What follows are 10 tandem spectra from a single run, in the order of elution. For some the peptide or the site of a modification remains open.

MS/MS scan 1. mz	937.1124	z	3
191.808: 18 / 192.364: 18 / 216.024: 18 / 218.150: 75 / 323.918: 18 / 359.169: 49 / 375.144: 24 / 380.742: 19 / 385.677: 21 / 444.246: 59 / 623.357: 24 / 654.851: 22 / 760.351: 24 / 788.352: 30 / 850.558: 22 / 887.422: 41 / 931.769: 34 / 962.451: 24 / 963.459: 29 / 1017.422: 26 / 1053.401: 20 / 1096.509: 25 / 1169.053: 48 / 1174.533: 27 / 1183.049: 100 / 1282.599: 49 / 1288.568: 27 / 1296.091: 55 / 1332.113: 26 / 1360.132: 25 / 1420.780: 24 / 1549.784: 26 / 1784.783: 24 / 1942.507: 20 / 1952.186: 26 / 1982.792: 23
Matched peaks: 218.150: y2, 444.246: y4, 359.169: b3, 788.352: b7, 887.422: b8, 962.451: b17^2+, 1183.049: b21^2+, 1296.091: b23^2+, 385.677: b7-H2O^2+, 1174.533: b21-NH3^2+
Putative peptide: RSDNESVVSNGNMYTIRPNTEPEAK as its M+1 isotope, probability 0.90
Mods: none
Theoretical neutral mass: 2807.3144 Da
Intensity explained: 42%
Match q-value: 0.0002

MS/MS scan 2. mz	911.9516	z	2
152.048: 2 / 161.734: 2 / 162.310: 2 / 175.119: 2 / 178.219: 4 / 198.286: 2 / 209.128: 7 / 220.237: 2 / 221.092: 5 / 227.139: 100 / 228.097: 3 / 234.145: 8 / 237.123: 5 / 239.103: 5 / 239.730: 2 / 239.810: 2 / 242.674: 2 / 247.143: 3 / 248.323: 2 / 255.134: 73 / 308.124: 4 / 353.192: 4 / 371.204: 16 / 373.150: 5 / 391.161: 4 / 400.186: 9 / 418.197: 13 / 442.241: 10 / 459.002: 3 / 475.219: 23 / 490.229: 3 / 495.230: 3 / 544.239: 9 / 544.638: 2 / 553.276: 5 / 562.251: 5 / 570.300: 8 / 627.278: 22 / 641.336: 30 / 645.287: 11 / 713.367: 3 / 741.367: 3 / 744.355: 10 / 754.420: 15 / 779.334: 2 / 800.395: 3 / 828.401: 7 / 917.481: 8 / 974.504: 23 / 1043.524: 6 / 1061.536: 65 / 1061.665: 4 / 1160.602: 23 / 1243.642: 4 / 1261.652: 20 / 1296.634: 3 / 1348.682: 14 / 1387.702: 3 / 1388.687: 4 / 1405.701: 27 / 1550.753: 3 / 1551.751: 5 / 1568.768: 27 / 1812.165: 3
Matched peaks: 234.145: y2, 371.204: y3, 442.241: y4, 570.300: y5, 641.336: y6, 754.420: y7, 917.481: y8, 974.504: y9, 1061.536: y10, 1160.602: y11, 1261.652: y12, 1348.682: y13, 1405.701: y14, 1568.768: y15, 255.134: b2, 418.197: b3, 475.219: b4, 562.251: b5, 353.192: y3-H2O, 553.276: y5-NH3, 1043.524: y10-H2O, 1243.642: y12-H2O, 1387.702: y14-H2O, 1388.687: y14-NH3, 1550.753: y15-H2O, 1551.751: y15-NH3, 237.123: b2-H2O, 400.186: b3-H2O, 544.239: b5-H2O, 645.287: b6-H2O, 744.355: b7-H2O, 227.139: a2, 221.092: internal-YG, 308.124: internal-YGS
Putative peptide: (+26.02)-EVYGSTVSGYIAQAHSK, probability 0.85
Mods: an acetaldehyde adduct on the N-terminus
Theoretical neutral mass: 1821.8897 Da
Intensity explained: 84%
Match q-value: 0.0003

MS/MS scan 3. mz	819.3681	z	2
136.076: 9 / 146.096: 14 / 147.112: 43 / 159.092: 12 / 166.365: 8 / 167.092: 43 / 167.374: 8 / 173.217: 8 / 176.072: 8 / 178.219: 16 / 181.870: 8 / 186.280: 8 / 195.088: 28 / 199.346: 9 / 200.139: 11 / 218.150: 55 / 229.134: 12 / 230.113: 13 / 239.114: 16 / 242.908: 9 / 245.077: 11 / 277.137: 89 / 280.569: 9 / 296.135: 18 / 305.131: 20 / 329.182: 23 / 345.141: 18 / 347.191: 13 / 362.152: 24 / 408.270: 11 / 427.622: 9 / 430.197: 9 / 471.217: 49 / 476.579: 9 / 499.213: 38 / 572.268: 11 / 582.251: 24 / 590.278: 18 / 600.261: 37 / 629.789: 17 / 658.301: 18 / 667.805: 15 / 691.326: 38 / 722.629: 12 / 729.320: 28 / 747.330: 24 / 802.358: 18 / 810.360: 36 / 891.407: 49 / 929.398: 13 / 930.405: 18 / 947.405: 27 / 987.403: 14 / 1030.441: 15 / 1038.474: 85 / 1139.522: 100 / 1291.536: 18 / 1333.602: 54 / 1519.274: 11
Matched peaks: 147.112: y1, 218.150: y2, 347.191: y3, 590.278: y5, 691.326: y6, 891.407: y8, 1038.474: y9, 1139.522: y10, 1333.602: y12, 305.131: b2, 362.152: b3, 499.213: b4, 600.261: b5, 747.330: b6, 947.405: b8, 1291.536: b11, 200.139: y2-H2O, 329.182: y3-H2O, 572.268: y5-H2O, 802.358: y7-H2O, 629.789: y11-H2O^2+, 658.301: y12-H2O^2+, 582.251: b5-H2O, 729.320: b6-H2O, 929.398: b8-H2O, 1030.441: b9-H2O, 146.096: a1, 277.137: a2, 471.217: a4, 810.360: precursor-H2O^2+, 167.092: internal-GH-CO, 195.088: internal-GH, 230.113: internal-TQ, 239.114: internal-HT, 245.077: internal-DE, 296.135: internal-GHT, 345.141: internal-TQD
Putative peptide: (+26.02)-FMGHTFAETQDEAK, probability 0.90
Mods: an acetaldehyde adduct on the N-terminus
Theoretical neutral mass: 1636.7192 Da
Intensity explained: 83%
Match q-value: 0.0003

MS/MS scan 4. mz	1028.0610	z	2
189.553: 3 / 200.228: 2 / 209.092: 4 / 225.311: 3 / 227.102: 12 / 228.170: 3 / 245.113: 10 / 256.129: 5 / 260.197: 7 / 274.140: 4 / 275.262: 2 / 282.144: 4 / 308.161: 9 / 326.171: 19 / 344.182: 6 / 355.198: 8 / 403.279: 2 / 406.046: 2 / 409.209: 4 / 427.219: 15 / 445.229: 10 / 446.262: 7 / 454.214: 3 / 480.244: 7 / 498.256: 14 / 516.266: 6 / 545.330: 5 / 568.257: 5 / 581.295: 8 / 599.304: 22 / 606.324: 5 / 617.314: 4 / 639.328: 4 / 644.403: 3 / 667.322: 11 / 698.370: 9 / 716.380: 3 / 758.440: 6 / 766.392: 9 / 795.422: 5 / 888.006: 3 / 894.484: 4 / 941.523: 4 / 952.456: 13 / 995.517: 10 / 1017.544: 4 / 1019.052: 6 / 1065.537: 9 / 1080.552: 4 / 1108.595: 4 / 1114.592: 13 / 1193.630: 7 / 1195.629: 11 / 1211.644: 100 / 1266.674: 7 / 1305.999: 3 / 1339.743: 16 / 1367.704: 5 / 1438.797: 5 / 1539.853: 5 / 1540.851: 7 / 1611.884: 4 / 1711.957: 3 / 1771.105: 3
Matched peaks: 260.197: y2, 446.262: y4, 545.330: y5, 644.403: y6, 758.440: y7, 1017.544: y9, 1114.592: y10, 1211.644: y11, 606.324: y11^2+, 1339.743: y12, 1438.797: y13, 1539.853: y14, 245.113: b2, 344.182: b3, 445.229: b4, 516.266: b5, 617.314: b6, 716.380: b7, 941.523: b9, 1193.630: y11-H2O, 227.102: b2-H2O, 326.171: b3-H2O, 427.219: b4-H2O, 498.256: b5-H2O, 599.304: b6-H2O, 698.370: b7-H2O, 1019.052: precursor-H2O^2+, 228.170: internal-VK, 256.129: internal-TAT-H2O, 274.140: internal-TAT, 454.214: internal-PPC(+57.02)V, 568.257: internal-PPC(+57.02)VN, 667.322: internal-PPC(+57.02)VNV, 1540.851: y14 isotope
Putative peptide: (+42.01)-TTVTATVKPPC(+57.02)VNVVGEIK, probability 0.90
Mods: acetylation on the N-terminus and carbamidomethylation on C11
Theoretical neutral mass: 2054.1082 Da
Intensity explained: 70%
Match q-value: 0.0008

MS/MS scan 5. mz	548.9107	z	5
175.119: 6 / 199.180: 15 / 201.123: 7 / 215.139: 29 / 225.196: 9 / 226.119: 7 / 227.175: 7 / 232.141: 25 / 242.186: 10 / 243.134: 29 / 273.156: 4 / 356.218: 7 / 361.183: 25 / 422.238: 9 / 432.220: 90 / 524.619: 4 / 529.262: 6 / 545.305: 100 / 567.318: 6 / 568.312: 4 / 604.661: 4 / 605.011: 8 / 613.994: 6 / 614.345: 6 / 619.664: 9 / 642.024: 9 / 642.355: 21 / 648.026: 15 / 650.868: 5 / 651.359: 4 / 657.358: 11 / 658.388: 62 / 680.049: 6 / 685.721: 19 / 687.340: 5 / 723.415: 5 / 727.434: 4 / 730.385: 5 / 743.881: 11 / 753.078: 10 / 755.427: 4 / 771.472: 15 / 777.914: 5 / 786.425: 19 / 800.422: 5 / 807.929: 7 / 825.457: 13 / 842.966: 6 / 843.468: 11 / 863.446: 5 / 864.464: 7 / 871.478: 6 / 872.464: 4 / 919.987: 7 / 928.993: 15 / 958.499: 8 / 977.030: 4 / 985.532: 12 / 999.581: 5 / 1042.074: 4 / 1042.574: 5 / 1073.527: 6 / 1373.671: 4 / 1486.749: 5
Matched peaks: 175.119: y1, 232.141: y2, 361.183: y3, 432.220: y4, 545.305: y5, 273.156: y5^2+, 658.388: y6, 771.472: y7, 999.581: y9, 753.078: y20^3+, 243.134: b2, 356.218: b3, 871.478: b15^2+, 928.993: b16^2+, 619.664: b16^3+, 985.532: b17^2+, 657.358: b17^3+, 1042.074: b18^2+, 919.987: b16-H2O^2+, 977.030: b17-NH3^2+, 215.139: a2, 199.180: internal-II-CO, 226.119: internal-PQ, 227.175: internal-II, 242.186: internal-IK, 568.312: internal-PQVDK, 1042.574: b18^2+ isotope
Putative peptide: IEIKPQVDKYNIN(+0.98)GKDIIILAEGR, probability 0.60; alternatively IEIKPQVDKYN(+0.98)INGKDIIILAEGR, probability 0.15
The fragments leave the site open.

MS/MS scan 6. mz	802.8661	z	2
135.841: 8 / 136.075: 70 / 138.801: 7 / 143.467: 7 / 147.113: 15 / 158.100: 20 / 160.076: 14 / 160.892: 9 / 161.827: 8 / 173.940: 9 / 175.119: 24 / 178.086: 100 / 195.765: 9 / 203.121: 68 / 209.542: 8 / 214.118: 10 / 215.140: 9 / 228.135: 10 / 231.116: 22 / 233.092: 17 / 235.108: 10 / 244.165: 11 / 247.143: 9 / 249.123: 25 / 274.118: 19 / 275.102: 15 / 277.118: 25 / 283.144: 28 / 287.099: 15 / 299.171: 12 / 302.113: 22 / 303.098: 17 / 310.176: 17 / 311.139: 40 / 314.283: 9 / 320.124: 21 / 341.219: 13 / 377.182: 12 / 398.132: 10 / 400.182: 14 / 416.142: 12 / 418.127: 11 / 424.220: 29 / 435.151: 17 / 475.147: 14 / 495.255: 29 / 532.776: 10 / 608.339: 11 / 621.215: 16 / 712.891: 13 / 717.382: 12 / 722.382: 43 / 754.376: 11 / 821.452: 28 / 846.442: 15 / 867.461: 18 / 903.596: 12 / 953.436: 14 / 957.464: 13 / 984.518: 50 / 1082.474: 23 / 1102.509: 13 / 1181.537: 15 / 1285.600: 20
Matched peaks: 147.113: y1, 310.176: y2, 424.220: y3, 495.255: y4, 608.339: y5, 722.382: y6, 821.452: y7, 984.518: y8, 1285.600: y11, 320.124: b2, 435.151: b3, 621.215: b5, 302.113: b2-H2O, 303.098: b2-NH3, 418.127: b3-NH3, 475.147: b4-NH3, 178.086: a1, 214.118: internal-VN, 228.135: internal-NI, 287.099: internal-NDG, 299.171: internal-NIA, 377.182: internal-YVN, 416.142: internal-NDGE, 136.075: imm(Y)
Putative peptide: (+42.01)-YNDGEYVNIANYK, probability 0.75

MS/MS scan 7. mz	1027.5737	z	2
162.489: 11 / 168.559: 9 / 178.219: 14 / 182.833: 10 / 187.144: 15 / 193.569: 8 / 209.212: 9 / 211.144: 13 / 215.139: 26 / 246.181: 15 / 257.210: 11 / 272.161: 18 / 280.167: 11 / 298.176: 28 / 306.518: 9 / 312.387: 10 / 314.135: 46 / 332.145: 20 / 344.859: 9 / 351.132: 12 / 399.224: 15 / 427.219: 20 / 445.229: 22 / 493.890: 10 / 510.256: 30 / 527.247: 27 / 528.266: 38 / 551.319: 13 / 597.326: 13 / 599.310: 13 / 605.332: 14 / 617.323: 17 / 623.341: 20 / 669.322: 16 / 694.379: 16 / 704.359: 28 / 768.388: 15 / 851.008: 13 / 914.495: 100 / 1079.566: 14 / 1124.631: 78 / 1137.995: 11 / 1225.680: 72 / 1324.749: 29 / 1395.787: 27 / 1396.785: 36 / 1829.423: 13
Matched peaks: 246.181: y2, 617.323: y6, 704.359: y7, 914.495: y9, 1124.631: y11, 1225.680: y12, 1324.749: y13, 1395.787: y14, 215.139: b2, 445.229: b4, 599.310: y6-H2O, 298.176: b3-H2O, 427.219: b4-H2O, 528.266: b5-H2O, 187.144: a2, 211.144: internal-PL, 272.161: internal-AVT, 314.135: internal-TET-H2O, 332.145: internal-TET, 527.247: internal-PLSND, 1396.785: y14 isotope
Putative peptide: TITETIAVTPLPLSNDAAVK, probability 0.99
Mods: none
Theoretical neutral mass: 2053.1307 Da
Intensity explained: 67%
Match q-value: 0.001
Termini: one end was not made by the enzyme

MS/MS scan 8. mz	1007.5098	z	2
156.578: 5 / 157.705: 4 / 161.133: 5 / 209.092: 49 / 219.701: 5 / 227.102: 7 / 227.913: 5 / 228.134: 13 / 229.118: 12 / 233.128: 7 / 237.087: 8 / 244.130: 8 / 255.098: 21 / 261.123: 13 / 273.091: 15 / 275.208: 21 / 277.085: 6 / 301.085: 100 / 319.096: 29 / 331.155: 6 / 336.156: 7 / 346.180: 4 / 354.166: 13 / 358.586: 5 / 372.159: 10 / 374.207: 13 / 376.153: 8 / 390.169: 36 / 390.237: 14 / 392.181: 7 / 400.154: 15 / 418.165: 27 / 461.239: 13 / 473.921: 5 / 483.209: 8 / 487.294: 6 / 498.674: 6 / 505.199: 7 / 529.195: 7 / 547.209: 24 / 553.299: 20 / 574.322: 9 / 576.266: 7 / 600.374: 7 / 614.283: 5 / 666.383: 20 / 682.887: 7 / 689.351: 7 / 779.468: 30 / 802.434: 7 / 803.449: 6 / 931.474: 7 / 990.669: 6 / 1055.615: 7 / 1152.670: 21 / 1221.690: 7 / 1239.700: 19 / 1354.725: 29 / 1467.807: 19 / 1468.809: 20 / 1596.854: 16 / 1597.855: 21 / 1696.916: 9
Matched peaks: 275.208: y2, 390.237: y3, 553.299: y4, 666.383: y5, 779.468: y6, 1055.615: y8, 1152.670: y9, 1239.700: y10, 1354.725: y11, 1467.807: y12, 1596.854: y13, 319.096: b2, 418.165: b3, 547.209: b4, 1221.690: y10-H2O, 255.098: b2-CH4SO, 301.085: b2-H2O, 354.166: b3-CH4SO, 400.154: b3-H2O, 483.209: b4-CH4SO, 529.195: b4-H2O, 390.169: a3, 229.118: internal-EV, 233.128: internal-PY-CO, 244.130: internal-DK, 261.123: internal-PY, 374.207: internal-PYI, 392.181: internal-LYD, 461.239: internal-SPYI, 487.294: internal-PYIL, 600.374: internal-PYILL, 1468.809: y12 isotope, 1597.855: y13 isotope
Putative peptide: (+42.01)-M(+15.99)EVELDSPYILLYDKK, probability 0.85
Mods: acetylation on the N-terminus and oxidation on M1
Theoretical neutral mass: 2013.0016 Da
Intensity explained: 72%
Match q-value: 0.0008

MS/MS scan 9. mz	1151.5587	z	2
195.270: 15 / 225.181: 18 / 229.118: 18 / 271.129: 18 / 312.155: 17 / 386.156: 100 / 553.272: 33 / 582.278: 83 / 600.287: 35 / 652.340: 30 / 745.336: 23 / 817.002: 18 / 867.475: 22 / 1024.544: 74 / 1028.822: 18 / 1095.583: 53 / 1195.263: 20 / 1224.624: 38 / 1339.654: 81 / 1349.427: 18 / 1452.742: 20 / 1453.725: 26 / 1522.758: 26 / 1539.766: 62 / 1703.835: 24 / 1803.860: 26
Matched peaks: 553.272: y4, 652.340: y5, 1024.544: y9, 1095.583: y10, 1224.624: y11, 1339.654: y12, 1452.742: y13, 1539.766: y14, 1803.860: y16, 271.129: b2, 386.156: b3, 600.287: b5, 1522.758: y14-NH3, 582.278: b5-H2O, 745.336: b6-H2O, 229.118: internal-DL
Putative peptide: (+42.01)-IDDLTYSIDEAGTTIVNTYR, probability 0.85
Mods: acetylation on the N-terminus
Theoretical neutral mass: 2301.1012 Da
Intensity explained: 79%
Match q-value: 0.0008

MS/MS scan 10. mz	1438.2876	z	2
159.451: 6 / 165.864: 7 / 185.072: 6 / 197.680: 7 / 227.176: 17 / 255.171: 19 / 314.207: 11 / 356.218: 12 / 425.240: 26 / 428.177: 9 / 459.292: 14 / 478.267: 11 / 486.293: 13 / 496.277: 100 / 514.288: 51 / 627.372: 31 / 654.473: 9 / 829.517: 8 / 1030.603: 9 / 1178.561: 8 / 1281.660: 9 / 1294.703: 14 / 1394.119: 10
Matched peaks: 459.292: y5, 829.517: y9, 1294.703: y13, 255.171: b2, 356.218: b3, 514.288: b5, 627.372: b6, 425.240: b4-H2O, 496.277: b5-H2O, 227.176: a2, 486.293: a5, 314.207: internal-SLI, 428.177: internal-PNTD
Putative peptide: (+42.01)-LVTSALIPNTDITSLTYSNGSLIIGAAK, probability 0.40

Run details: Sample source (organism): Flavobacterium johnsoniae UW101. Sample details: strain: UW101; extract: SDS-PAGE gel bands, trypsin digest. Digestion protease: trypsin. The peptides were measured on Orbitrap Fusion Lumos.